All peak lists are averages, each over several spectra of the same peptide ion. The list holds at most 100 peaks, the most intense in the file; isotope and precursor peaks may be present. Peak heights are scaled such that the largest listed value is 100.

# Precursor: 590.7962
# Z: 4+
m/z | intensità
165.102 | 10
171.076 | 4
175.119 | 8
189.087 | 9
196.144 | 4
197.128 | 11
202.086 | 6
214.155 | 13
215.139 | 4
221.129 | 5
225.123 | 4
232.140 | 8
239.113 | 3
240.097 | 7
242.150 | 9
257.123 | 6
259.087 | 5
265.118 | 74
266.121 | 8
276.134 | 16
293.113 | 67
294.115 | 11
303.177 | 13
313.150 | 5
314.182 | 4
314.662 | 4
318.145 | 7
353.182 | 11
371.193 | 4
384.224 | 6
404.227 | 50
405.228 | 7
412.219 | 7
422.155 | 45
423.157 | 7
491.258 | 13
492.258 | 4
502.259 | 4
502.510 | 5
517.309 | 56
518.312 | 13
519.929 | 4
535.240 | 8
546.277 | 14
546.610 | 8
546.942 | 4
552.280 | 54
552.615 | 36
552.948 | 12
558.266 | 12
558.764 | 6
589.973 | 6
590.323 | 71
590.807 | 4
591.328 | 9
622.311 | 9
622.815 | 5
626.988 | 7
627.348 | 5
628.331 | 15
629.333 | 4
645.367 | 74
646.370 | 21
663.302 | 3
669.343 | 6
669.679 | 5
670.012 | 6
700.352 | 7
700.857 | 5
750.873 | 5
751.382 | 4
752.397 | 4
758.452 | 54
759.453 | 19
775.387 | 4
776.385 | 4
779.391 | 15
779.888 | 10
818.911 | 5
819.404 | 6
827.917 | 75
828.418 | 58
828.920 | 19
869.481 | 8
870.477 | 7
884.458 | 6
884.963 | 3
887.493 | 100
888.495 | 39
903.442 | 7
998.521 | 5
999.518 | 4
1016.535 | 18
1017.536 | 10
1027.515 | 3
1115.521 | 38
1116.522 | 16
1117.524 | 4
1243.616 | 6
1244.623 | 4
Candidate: STFQ[+0.9840]QLPGTGVKPDQFHSQTR - more likely than not; alternatively STFQQ[+0.9840]LPGTGVKPDQFHSQTR - less likely
The doubt is over which residue is modified.
Taxon: Escherichia coli
Interpreted peaks under the best match: 827.92 (y15 2+); 828.42 (y15 2+ M+1); 552.28 (y15 3+); 404.23 (y3); 1115.52 (y9); 552.62 (y15 3+ M+1); 828.92 (y15 2+ M+2); 1116.52 (y9 M+1); 779.39 (y14 2+); 491.26 (y4); 558.27 (y9 2+); 552.95 (y15 3+ M+2); 779.89 (y14 2+ M+1); 622.31 (y10 2+); 189.09 (b2); 175.12 (y1); 405.23 (y3 M+1); 412.22 (int PGTGV); 318.15 (b3-H2O); 700.35 (y12 2+); 903.44 (y7); 884.46 (y16 2+); 558.76 (y9 2+ M+1); 819.40 (y15-NH3 2+); 1243.62 (y10); 818.91 (y15-H2O 2+); 700.86 (y12 2+ M+1); 750.87 (y13 2+); 622.82 (y10 2+ M+1); 313.15 (int PGTG); 519.93 (y14 3+); 371.19 (int Q[+0.9840]QL); 314.66 (y5 2+); 775.39 (y6); 1244.62 (y10 M+1); 492.26 (y4 M+1); 776.39 (y6 M+1); 171.08 (b2-H2O); 1117.52 (y9 M+2); 751.38 (y13 2+ M+1); 884.96 (y16 2+ M+1)

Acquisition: The biological source of the sample is Escherichia coli. The spectra were recorded with HCD fragmentation.